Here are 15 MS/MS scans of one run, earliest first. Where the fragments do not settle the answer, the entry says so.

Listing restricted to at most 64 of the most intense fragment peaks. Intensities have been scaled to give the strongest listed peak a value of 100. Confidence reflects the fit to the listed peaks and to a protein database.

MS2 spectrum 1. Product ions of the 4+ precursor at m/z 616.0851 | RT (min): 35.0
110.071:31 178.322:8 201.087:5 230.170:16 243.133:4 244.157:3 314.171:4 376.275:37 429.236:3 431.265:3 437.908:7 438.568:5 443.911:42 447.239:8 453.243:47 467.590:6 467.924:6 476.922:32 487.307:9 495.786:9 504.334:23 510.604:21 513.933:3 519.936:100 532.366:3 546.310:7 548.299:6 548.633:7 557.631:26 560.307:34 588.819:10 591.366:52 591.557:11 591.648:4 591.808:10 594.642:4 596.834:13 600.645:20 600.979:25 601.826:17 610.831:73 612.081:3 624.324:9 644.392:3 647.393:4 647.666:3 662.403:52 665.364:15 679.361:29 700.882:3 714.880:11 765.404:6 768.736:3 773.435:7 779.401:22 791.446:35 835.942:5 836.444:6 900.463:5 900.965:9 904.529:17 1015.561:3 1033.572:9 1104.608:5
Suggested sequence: (tmt)-Q(-nh3)K(tmt)YEETHAELEASQK(tmt) (60%); alternatively (tmt)-K(tmt)Q(-nh3)YEETHAELEASQK(tmt) (10%); alternatively another sequence or form (30%)
Two adjacent residues could be the other way round.
Peak assignments (best match):
110.071 → immonium H
201.087 → int(AE)
230.170 → intact tag
243.133 → int(EL)
244.157 → y2-17(2+)
314.171 → int(AEL)
376.275 → y1
431.265 → b3(2+)
453.243 → b7(3+)
476.922 → b8(3+)
487.307 → y2-17
495.786 → b4(2+)
504.334 → y2
519.936 → b9(3+)
557.631 → b10(3+)
560.307 → b5(2+)
591.366 → y3
600.645 → b11(3+)
600.979 → b11(3+) isotope
601.826 → b6-18(2+)
610.831 → b6(2+)
624.324 → b12(3+)
644.392 → y4-18
662.403 → y4
679.361 → b7(2+)
714.880 → b8(2+)
773.435 → y5-18
779.401 → b9(2+)
791.446 → y5
835.942 → b10(2+)
836.444 → b10(2+) isotope
900.463 → b11(2+)
900.965 → b11(2+) isotope
904.529 → y6
1015.561 → y7-18
1033.572 → y7
1104.608 → y8

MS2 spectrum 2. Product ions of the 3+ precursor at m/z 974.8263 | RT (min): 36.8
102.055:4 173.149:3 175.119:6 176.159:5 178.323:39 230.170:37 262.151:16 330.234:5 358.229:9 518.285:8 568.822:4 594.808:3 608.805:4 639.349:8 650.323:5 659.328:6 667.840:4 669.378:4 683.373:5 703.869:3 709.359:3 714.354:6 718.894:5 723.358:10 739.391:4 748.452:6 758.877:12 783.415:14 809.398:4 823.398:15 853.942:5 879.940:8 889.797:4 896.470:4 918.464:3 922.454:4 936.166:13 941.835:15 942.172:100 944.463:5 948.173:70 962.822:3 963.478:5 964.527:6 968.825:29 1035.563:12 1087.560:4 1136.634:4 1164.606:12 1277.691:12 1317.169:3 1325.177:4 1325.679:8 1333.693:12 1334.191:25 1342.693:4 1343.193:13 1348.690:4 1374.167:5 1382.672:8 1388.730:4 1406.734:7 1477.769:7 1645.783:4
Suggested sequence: (tmt)-QK(tmt)Y(ph)EETQAELEASQ(deam)K(tmt)ESR (90%)
Modifications: a TMT 6/10/11-plex tag on the N-terminus, a TMT 6/10/11-plex tag on K2, phosphorylation on Y3, deamidation on Q14 and a TMT 6/10/11-plex tag on K15
Peak assignments:
102.055 → immonium E
175.119 → y1
230.170 → intact tag
262.151 → y2
330.234 → a1
358.229 → b1
518.285 → y7(2+)
608.805 → b5(2+)
639.349 → y9(2+)
650.323 → b6-18(2+)
659.328 → b6(2+)
703.869 → y10(2+)
714.354 → b7-18(2+)
723.358 → b7(2+)
739.391 → y11(2+)
748.452 → y4
758.877 → b8(2+)
823.398 → b9(2+)
853.942 → y13(2+)
879.940 → b10(2+)
918.464 → y14(2+)
942.172 → p-98(3+)
944.463 → b11(2+)
964.527 → y6
968.825 → p-18(3+)
1035.563 → y7
1087.560 → b4
1164.606 → y8
1277.691 → y9
1388.730 → y10-18
1406.734 → y10
1477.769 → y11
1645.783 → b9

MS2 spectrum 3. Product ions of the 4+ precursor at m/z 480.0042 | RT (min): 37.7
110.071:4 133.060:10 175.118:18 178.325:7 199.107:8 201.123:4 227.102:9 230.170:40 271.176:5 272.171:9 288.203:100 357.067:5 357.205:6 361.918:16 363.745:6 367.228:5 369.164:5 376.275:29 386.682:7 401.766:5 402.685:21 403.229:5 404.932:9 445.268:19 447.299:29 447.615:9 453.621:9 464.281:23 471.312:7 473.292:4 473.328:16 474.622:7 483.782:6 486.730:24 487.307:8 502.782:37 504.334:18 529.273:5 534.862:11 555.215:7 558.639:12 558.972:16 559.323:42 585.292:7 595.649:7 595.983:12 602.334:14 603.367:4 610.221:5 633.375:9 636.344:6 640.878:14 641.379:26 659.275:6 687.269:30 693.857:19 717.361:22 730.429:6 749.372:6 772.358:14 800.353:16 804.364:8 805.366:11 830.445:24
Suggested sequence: (tmt)-PHPY(ph)PALTPEQK(tmt) via the M+1 peak (99%)
Modifications: a TMT 6/10/11-plex tag on the N-terminus, phosphorylation on Y4 and a TMT 6/10/11-plex tag on K12
Peak assignments:
110.071 → immonium H
230.170 → intact tag
357.205 → y4-17(2+)
376.275 → y1
402.685 → b4(2+)
464.281 → b2
486.730 → b6(2+)
487.307 → y2-17
504.334 → y2
633.375 → y3
730.429 → y4
804.364 → b4
805.366 → b4 isotope

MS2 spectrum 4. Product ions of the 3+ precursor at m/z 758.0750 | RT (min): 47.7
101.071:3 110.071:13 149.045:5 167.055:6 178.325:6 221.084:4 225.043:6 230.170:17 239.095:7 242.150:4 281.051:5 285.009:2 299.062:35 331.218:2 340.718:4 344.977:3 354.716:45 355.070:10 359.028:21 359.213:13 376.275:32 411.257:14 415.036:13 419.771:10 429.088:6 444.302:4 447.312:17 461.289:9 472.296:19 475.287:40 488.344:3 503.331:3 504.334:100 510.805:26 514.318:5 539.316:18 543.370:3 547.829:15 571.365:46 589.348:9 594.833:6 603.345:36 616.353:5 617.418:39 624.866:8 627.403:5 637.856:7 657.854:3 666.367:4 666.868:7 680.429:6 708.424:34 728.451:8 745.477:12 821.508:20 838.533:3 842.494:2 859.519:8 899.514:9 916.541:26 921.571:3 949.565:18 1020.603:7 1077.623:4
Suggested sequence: (tmt)-EIVHIQAGQC(triox)GNQIGAK(tmt) (45%); alternatively (tmt)-EIVHLQAGQC(triox)GNQIGAK(tmt) (45%)
I/L variants: identical fragment masses.
Peak assignments (best match):
101.071 → immonium Q
110.071 → immonium H
230.170 → intact tag
242.150 → int(IQ)
331.218 → a1
354.716 → b4(2+)
359.213 → b1
376.275 → y1
411.257 → b5(2+)
444.302 → a2
447.312 → y2
472.296 → b2
475.287 → b6(2+)
504.334 → y3
510.805 → b7(2+)
539.316 → b8(2+)
543.370 → a3
571.365 → b3
594.833 → b9-17(2+)
603.345 → b9(2+)
617.418 → y4
680.429 → a4
708.424 → b4
728.451 → y5-17
745.477 → y5
821.508 → b5
842.494 → y6-17
859.519 → y6
899.514 → y7-17
916.541 → y7
921.571 → a6
949.565 → b6
1020.603 → b7
1077.623 → b8

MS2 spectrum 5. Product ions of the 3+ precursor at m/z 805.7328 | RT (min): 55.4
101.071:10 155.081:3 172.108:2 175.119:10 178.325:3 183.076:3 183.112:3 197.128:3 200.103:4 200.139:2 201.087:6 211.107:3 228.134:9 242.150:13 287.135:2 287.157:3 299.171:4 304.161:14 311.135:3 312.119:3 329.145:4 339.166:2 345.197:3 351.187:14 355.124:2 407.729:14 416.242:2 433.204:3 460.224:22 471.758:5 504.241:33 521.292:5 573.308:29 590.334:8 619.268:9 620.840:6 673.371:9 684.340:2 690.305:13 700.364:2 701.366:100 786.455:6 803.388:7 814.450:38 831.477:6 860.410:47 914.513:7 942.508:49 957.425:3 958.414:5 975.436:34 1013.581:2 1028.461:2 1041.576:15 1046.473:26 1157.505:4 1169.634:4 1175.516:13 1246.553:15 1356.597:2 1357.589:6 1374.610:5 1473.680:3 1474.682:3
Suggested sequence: (tmt)-N(deam)DLQLQVQAEADGLADAEER (99%)
Modifications: a TMT 6/10/11-plex tag on the N-terminus and deamidation on N1
Peak assignments:
101.071 → immonium Q
172.108 → int(QA-28)
175.119 → y1
183.076 → int(AE-18)
200.103 → int(QA)
200.139 → int(QV-28)
201.087 → int(AE)
228.134 → int(QV)
242.150 → int(LQ)
287.135 → y2-17
299.171 → int(VQA)
304.161 → y2
311.135 → int(QAE-18)
329.145 → int(QAE)
345.197 → b1
433.204 → y3
460.224 → b2
504.241 → y4
573.308 → b3
619.268 → y5
673.371 → a4
684.340 → b4-17
690.305 → y6
701.366 → b4
786.455 → a5
803.388 → y7
814.450 → b5
860.410 → y8
914.513 → a6
942.508 → b6
957.425 → y9-18
958.414 → y9-17
975.436 → y9
1013.581 → a7
1028.461 → y10-18
1041.576 → b7
1046.473 → y10
1157.505 → y11-18
1169.634 → b8
1175.516 → y11
1246.553 → y12
1356.597 → y13-18
1357.589 → y13-17
1374.610 → y13
1473.680 → y14
1474.682 → y14 isotope

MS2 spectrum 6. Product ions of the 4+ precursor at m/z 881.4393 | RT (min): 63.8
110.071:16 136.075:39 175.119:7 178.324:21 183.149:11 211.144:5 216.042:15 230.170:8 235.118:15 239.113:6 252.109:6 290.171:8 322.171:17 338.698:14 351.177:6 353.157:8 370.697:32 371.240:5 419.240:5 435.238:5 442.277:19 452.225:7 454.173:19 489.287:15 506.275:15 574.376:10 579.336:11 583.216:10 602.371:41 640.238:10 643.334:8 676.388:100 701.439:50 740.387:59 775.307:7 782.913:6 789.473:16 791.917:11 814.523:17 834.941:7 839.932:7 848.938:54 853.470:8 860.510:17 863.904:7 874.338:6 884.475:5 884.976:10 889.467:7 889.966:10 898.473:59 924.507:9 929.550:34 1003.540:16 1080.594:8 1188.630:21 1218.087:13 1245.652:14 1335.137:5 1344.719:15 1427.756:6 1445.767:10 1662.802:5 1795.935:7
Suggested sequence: (tmt)-TTGIVLDSGDGVTHNVPIY(ph)EGYALPHAIM(ox)R via the M+1 peak (90%); alternatively (tmt)-TTGIVLDSGDGVTHNVPIYEGY(ph)ALPHAIM(ox)R via the M+1 peak (10%)
Too few site-determining ions to place the modification firmly.
Modifications: a TMT 6/10/11-plex tag on the N-terminus, phosphorylation on Y19 and oxidation on M29
Peak assignments (best match):
110.071 → immonium H
136.075 → immonium Y
175.119 → y1
183.149 → int(PI-28)
211.144 → int(PI)
216.042 → immonium Y(ph)
230.170 → intact tag
235.118 → int(PH)
239.113 → int(TH)
252.109 → int(HN)
290.171 → y5-64(2+)
322.171 → y5(2+)
338.698 → y6-64(2+)
351.177 → int(HNV)
353.157 → int(THN)
370.697 → y6(2+)
371.240 → y3-64
419.240 → int(ALPH)
435.238 → y3
442.277 → y4-64
452.225 → int(VTHN)
454.173 → int(PIY(ph))
489.287 → b3
506.275 → y4
574.376 → a4
579.336 → y5-64
583.216 → int(PIY(ph)E)
602.371 → b4
640.238 → int(PIY(ph)EG)
643.334 → y5
676.388 → y6-64
701.439 → b5
740.387 → y6
782.913 → b14-18(2+)
789.473 → y7-64
791.917 → b14(2+)
814.523 → b6
839.932 → b15-18(2+)
848.938 → b15(2+)
853.470 → y7
860.510 → y8-64
863.904 → y14(2+)
889.467 → b16-18(2+)
889.966 → b16-17(2+)
898.473 → b16(2+)
924.507 → y8
929.550 → b7
1003.540 → b18(2+)
1080.594 → y10-64
1188.630 → b10
1218.087 → b21(2+)
1245.652 → b11
1335.137 → b23(2+)
1344.719 → b12
1427.756 → b13-18
1445.767 → b13
1662.802 → y14-64
1795.935 → b16

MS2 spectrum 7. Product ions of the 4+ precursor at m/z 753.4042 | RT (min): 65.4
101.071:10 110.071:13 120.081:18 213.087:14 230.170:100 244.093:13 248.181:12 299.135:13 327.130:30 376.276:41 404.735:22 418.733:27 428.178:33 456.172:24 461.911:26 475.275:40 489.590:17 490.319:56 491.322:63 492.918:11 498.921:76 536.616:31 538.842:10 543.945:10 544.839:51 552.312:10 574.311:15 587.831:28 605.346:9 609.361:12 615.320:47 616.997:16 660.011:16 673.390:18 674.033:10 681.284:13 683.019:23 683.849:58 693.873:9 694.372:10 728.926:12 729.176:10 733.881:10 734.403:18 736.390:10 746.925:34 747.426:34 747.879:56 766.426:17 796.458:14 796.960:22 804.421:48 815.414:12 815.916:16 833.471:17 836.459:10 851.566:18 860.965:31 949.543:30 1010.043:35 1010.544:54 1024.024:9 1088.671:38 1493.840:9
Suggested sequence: unknown

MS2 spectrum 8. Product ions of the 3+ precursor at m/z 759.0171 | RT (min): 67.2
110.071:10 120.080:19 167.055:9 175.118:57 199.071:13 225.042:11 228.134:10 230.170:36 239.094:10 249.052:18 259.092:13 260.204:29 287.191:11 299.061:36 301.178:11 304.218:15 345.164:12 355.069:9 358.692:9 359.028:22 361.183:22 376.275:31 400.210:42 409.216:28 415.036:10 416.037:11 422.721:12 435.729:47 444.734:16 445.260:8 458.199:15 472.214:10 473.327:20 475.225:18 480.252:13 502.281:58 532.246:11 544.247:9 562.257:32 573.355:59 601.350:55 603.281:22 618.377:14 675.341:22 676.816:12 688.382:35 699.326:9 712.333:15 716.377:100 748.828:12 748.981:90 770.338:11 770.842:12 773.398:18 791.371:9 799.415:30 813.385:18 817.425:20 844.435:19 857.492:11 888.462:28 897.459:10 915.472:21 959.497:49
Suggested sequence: (tmt)-GTGGVDTAAVGGVFDVS(ph)NADR via the M+1 peak (90%)
Modifications: a TMT 6/10/11-plex tag on the N-terminus and phosphorylation on S17
Peak assignments:
120.080 → immonium F
175.118 → y1
228.134 → int(AVG)
230.170 → intact tag
287.191 → b1
361.183 → y3
445.260 → b3
458.199 → y4-17
475.225 → y4
502.281 → b4
544.247 → y5-98
573.355 → a5
601.350 → b5
688.382 → a6
716.377 → b6
770.842 → y15-18(2+)
799.415 → b7-18
817.425 → b7
888.462 → b8
959.497 → b9

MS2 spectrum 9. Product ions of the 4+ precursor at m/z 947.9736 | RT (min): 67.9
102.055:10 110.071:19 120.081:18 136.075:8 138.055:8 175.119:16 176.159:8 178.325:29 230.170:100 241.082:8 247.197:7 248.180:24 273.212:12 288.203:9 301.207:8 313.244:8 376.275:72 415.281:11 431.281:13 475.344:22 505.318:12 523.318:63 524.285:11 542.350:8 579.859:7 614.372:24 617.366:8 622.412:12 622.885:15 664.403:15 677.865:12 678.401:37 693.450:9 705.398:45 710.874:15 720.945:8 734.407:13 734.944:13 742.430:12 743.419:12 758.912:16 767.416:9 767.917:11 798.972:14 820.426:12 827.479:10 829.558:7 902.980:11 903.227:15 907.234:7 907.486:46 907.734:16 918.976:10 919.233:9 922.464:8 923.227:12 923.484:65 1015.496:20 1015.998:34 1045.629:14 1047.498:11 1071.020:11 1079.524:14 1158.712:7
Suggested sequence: (tmt)-K(tmt)LETDIS(ph)QIQGEM(ox)EDIVQEARN(deam)AEEK(tmt) via the M+1 peak (90%)
Modifications: a TMT 6/10/11-plex tag on the N-terminus, a TMT 6/10/11-plex tag on K1, phosphorylation on S7, oxidation on M13, deamidation on N22 and a TMT 6/10/11-plex tag on K26
Peak assignments:
102.055 → immonium E
230.170 → intact tag
376.275 → y1
415.281 → b3(2+)
505.318 → y2
523.318 → b5(2+)
524.285 → y7(2+)
579.859 → b6(2+)
614.372 → b7-98(2+)
678.401 → b8-98(2+)
705.398 → y4
734.944 → b9-98(2+)
758.912 → y11(2+)
798.972 → b10-98(2+)
820.426 → y5
827.479 → b11-98(2+)
829.558 → b3
923.227 → p-98(4+)
923.484 → p-98(4+) isotope
1015.496 → y16-64(2+)
1015.998 → y16-64(2+) isotope
1045.629 → b5
1047.498 → y16(2+)
1158.712 → b6

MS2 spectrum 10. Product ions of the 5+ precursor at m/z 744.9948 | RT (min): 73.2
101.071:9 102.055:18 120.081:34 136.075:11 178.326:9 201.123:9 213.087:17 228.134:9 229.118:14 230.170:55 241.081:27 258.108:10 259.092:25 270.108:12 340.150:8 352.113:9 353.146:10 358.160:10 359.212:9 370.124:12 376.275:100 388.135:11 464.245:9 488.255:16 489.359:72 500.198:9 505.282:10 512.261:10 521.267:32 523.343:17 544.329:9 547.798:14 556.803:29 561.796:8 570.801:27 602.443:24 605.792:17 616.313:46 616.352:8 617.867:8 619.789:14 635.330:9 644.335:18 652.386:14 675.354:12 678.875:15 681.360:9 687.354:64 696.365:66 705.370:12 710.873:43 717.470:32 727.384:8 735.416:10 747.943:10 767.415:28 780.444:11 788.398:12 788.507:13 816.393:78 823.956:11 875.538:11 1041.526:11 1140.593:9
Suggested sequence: (tmt)-EEQAEPDGTEVADK(tmt)AAYLQNLNSADLLK(tmt) via the M+1 peak (45%); alternatively (tmt)-EEQAEPDGTEVADK(tmt)AAYLQN(deam)LNSADLLK(tmt) (25%); alternatively (tmt)-EEQAEPDGTEVADK(tmt)AAYLQNLN(deam)SADLLK(tmt) (15%); alternatively (tmt)-EEQAEPDGTEVADK(tmt)AAYLQ(deam)NLNSADLLK(tmt) (5%)
Either deamidation, or the instrument picked a heavier isotope.
Peak assignments (best match):
101.071 → immonium Q
102.055 → immonium E
136.075 → immonium Y
230.170 → intact tag
270.108 → int(PDG)
359.212 → b1
376.275 → y1
488.255 → b2
489.359 → y2
500.198 → int(PDGTE)
544.329 → int(ADK(tmt))
602.443 → y3
616.313 → b3
687.354 → b4
717.470 → y4
788.398 → a5
788.507 → y5
816.393 → b5
875.538 → y6
1041.526 → b16-18(2+)

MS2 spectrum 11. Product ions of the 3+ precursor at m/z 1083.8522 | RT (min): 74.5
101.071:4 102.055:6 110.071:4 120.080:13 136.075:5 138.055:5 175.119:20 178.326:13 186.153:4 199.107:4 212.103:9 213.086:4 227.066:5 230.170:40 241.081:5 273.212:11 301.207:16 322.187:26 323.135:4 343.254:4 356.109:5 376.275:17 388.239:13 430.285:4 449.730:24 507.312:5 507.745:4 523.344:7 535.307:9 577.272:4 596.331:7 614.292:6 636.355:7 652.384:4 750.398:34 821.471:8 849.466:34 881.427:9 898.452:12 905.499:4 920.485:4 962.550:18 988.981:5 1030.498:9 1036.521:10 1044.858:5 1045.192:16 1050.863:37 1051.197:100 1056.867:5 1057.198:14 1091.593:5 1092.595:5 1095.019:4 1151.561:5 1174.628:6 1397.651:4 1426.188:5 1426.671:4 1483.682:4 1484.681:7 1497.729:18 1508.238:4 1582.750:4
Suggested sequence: (tmt)-ASFTNVIET(ph)Q(deam)FTVSGLTEDQRYEFR via the M+1 peak (70%); alternatively (tmt)-ASFTNVIET(ph)QFTVSGLTEDQRYEFR via the M+2 peak (15%); alternatively another sequence or form (15%)
Either deamidation, or the instrument picked a heavier isotope.
Peak assignments (best match):
101.071 → immonium Q
102.055 → immonium E
120.080 → immonium F
136.075 → immonium Y
175.119 → y1
230.170 → intact tag
273.212 → a1
301.207 → b1
322.187 → y2
388.239 → b2
449.730 → y6(2+)
507.312 → a3
535.307 → b3
577.272 → int(QRYE)
614.292 → y4
636.355 → b4
750.398 → b5
821.471 → a6
849.466 → b6
881.427 → y6-17
898.452 → y6
962.550 → b7
1030.498 → y17-98(2+)
1050.863 → p-98(3+)
1051.197 → p-98(3+) isotope
1091.593 → b8
1092.595 → b8 isotope
1095.019 → y18-98(2+)
1151.561 → y19-98(2+)
1174.628 → b9-98
1483.682 → y12-17
1484.681 → y12-17 isotope
1582.750 → y13-17

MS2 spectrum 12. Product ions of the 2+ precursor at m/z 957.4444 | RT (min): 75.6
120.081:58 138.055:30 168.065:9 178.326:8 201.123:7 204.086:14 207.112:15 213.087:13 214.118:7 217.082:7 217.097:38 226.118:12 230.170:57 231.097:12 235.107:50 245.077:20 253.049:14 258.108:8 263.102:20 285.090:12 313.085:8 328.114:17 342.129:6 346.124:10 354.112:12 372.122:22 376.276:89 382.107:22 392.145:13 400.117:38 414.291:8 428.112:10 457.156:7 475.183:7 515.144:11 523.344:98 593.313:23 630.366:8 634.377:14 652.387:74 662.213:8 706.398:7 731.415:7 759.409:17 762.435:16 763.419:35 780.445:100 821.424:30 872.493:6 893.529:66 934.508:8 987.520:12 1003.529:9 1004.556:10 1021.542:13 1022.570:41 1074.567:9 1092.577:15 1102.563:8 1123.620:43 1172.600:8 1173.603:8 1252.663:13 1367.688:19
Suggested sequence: (tmt)-AISEELDNALNDIT(ph)S (45%); alternatively another sequence or form (55%)
Peak assignments:
230.170 → intact tag
414.291 → b2
630.366 → b4
731.415 → a5
759.409 → b5
872.493 → b6
987.520 → b7
1172.600 → b9
1173.603 → b9 isotope

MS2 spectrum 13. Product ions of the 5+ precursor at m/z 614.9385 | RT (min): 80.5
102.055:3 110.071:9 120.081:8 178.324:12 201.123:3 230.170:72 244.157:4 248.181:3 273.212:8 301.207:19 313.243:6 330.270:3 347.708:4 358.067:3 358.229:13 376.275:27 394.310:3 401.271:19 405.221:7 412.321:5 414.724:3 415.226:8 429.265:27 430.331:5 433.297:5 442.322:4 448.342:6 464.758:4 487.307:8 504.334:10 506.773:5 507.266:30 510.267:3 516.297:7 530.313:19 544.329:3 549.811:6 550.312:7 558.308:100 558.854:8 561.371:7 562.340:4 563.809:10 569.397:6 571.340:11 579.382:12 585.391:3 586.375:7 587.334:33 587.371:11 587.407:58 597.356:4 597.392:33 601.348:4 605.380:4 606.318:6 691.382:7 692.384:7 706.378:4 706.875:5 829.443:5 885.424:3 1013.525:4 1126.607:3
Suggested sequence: (tmt)-VIHDN(deam)FGIVEGLM(ox)TTVHAITATQK(tmt) (85%); alternatively (tmt)-VIHDN(deam)FGIVEGLMTTVH(ox)AITATQK(tmt) (5%)
Too few site-determining ions to place the modification firmly.
Modifications: a TMT 6/10/11-plex tag on the N-terminus, deamidation on N5, oxidation on M13 and a TMT 6/10/11-plex tag on K24
Peak assignments (best match):
102.055 → immonium E
110.071 → immonium H
120.081 → immonium F
230.170 → intact tag
244.157 → y2-17(2+)
347.708 → b4(2+)
376.275 → y1
405.221 → b5(2+)
442.322 → b2
487.307 → y2-17
504.334 → y2
507.266 → b7(2+)
561.371 → b3-18
563.809 → b8(2+)
579.382 → b3
587.371 → y3-18
605.380 → y3
706.378 → b11(2+)
706.875 → b11(2+) isotope
1013.525 → b7
1126.607 → b8

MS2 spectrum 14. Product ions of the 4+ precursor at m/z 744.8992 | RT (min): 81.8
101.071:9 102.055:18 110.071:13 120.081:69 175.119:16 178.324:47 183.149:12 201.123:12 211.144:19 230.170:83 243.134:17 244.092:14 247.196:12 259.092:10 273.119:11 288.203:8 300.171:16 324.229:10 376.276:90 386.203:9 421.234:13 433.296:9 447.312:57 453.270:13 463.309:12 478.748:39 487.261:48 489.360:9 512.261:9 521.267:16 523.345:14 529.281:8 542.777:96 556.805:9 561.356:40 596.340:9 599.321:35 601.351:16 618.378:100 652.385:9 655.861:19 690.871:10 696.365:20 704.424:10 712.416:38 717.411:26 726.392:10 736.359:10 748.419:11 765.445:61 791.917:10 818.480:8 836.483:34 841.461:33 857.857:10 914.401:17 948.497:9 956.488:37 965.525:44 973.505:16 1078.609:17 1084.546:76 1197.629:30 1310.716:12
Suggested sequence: (tmt)-M(ox)QGTLEDQIIQAN(deam)PLLEAFGNAK(tmt) (35%); alternatively (tmt)-M(ox)QGTLEDQIIQANPLLEAFGNAK(tmt) via the M+1 peak (30%); alternatively (tmt)-M(ox)QGTLEDQIIQ(deam)ANPLLEAFGNAK(tmt) (10%); alternatively (tmt)-M(ox)Q(deam)GTLEDQIIQANPLLEAFGNAK(tmt) (10%); alternatively another sequence or form (15%)
Either deamidation, or the instrument picked a heavier isotope.
Peak assignments (best match):
101.071 → immonium Q
102.055 → immonium E
120.081 → immonium F
230.170 → intact tag
324.229 → int(PLL)
376.276 → y1
447.312 → y2
453.270 → int(PLLE)
561.356 → y3
601.351 → y4-17
618.378 → y4
712.416 → b5-64
748.419 → y5-17
765.445 → y5
836.483 → y6
841.461 → b6-64
948.497 → y7-17
956.488 → b7-64
965.525 → y7
1078.609 → y8
1084.546 → b8-64
1197.629 → b9-64
1310.716 → b10-64

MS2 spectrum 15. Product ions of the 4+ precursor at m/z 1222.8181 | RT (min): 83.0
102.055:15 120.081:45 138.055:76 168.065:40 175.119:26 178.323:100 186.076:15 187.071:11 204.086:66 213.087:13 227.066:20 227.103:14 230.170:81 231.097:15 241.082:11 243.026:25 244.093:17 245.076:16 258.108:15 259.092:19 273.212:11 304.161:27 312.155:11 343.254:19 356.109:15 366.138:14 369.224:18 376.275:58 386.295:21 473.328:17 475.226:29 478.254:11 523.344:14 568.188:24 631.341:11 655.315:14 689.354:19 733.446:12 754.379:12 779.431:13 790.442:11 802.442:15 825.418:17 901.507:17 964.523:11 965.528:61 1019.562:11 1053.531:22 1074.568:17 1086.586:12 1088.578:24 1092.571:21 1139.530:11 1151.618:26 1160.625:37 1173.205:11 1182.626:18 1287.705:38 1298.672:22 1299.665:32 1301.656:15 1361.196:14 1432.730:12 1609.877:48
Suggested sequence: (tmt)-LC(mmts)YVALGFEQEM(ox)ATAAS(ph)S(ph)SSLEK(tmt)SYELPDGQVITIGNER via the M+1 peak (5%); alternatively (tmt)-LC(mmts)YVALGFEQEM(ox)ATAAS(ph)SSS(ph)LEK(tmt)SYELPDGQVITIGNER via the M+1 peak (5%); alternatively (tmt)-LC(mmts)YVALGFEQEM(ox)ATAAS(ph)SS(ph)SLEK(tmt)SYELPDGQVITIGNER via the M+1 peak (5%); alternatively (tmt)-LC(mmts)YVALGFEQEM(ox)ATAASS(ph)S(ph)SLEK(tmt)SYELPDGQVITIGNER via the M+1 peak (5%); alternatively another sequence or form (80%)
Too few site-determining ions to place the modification firmly.
Peak assignments (best match):
102.055 → immonium E
120.081 → immonium F
175.119 → y1
230.170 → intact tag
304.161 → y2
343.254 → b1
475.226 → y4
655.315 → b3
689.354 → y6
754.379 → b4
802.442 → y7
825.418 → b5
901.507 → y8
1074.568 → y17(2+)
1086.586 → y10
1298.672 → y12
1299.665 → y12 isotope

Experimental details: Organism(s): Mus musculus. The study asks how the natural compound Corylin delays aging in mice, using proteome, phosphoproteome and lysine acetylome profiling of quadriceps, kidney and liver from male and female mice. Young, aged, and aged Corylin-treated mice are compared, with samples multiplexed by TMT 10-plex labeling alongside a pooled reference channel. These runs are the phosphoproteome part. Conditions of this sample: strain: C57BL/6J; material: quadriceps muscle; extract: TiO2 phosphopeptide enrichment (acetyl-lysine flow-through); sex: female; mixed groups: young, aged, aged + Corylin, pooled reference. Protease: trypsin. Acquisition was done on Orbitrap Fusion Lumos.